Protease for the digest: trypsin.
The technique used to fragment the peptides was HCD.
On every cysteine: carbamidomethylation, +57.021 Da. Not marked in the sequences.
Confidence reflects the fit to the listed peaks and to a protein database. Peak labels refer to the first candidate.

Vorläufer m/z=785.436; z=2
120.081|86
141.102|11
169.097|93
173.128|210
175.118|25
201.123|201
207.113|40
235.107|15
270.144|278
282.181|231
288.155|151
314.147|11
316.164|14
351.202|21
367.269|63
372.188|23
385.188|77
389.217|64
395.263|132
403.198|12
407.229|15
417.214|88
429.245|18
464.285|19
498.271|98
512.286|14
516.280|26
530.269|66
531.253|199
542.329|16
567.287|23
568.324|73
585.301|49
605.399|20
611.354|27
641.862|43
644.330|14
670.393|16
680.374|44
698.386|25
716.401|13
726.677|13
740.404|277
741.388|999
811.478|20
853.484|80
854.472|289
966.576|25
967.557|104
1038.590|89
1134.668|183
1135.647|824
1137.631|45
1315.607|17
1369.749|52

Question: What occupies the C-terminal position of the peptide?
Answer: Arginine, written R.

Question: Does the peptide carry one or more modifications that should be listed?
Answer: Yes. Present: deamidation on N14.

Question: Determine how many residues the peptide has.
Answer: Length: 15 residues.

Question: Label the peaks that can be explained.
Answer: 175.118 y1 +R, 531.253 y5, 644.330 y6 +I, 741.388 y7 +P, 854.472 y8 +L, 967.557 y9 +L, 1038.590 y10 +A, 1135.647 y11 +P, 568.324 y11 2+, 641.862 y12 2+ +F, 1369.749 y13 +S, 201.123 b2 +SI, 288.155 b3 +S, 716.401 b7, 270.144 b3-H2O, 417.214 b4-H2O, 585.301 b6-H2O, 698.386 b7-H2O, 811.478 b8-H2O, 173.128 a2, 141.102 int. PA-CO, 169.097 int. PA, 207.113 int. SF-CO, 235.107 int. SF, 282.181 int. PAL, 316.164 int. FPA, 395.263 int. PALL, 403.198 int. SFPA, 605.399 int. PALLPI, 120.081 immonium F

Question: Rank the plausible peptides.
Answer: SISFPALLPIPGSN(+0.98)R - very high, 99%

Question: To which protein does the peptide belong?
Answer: Trafficking kinesin-binding protein 2 (TRAK2, O60296), residues 418 to 432.